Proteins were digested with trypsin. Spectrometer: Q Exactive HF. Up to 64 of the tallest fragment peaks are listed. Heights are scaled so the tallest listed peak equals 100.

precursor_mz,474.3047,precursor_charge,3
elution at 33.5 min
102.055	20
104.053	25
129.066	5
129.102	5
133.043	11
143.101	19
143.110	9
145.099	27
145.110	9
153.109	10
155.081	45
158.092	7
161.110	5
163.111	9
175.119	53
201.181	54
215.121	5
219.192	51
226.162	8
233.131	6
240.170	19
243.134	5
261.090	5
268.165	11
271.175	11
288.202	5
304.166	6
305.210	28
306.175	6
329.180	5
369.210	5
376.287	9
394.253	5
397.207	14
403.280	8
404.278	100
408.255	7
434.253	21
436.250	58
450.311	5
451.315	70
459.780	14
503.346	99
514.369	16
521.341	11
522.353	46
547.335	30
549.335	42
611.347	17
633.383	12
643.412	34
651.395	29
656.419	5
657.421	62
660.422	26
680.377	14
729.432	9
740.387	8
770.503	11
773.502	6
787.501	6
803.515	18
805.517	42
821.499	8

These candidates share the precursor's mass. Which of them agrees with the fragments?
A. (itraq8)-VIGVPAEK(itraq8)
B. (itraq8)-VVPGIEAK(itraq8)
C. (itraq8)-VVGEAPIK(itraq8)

B, i.e. (itraq8)-VVPGIEAK(itraq8). Counting the matched b and y ions gives 5 for A, 10 for B and 5 for C.

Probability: 99%
Interpreted peaks: [(451.315, "y1"), (226.162, "y1²⁺"), (522.353, "y2"), (651.395, "y3"), (821.499, "y5"), (459.780, "y6²⁺"), (404.278, "b1"), (503.346, "b2"), (657.421, "b4"), (770.503, "b5"), (633.383, "y3-H2O"), (376.287, "a1"), (268.165, "PGI internal"), (397.207, "PGIE internal"), (102.055, "imm. E"), (305.210, "cleaved tag")]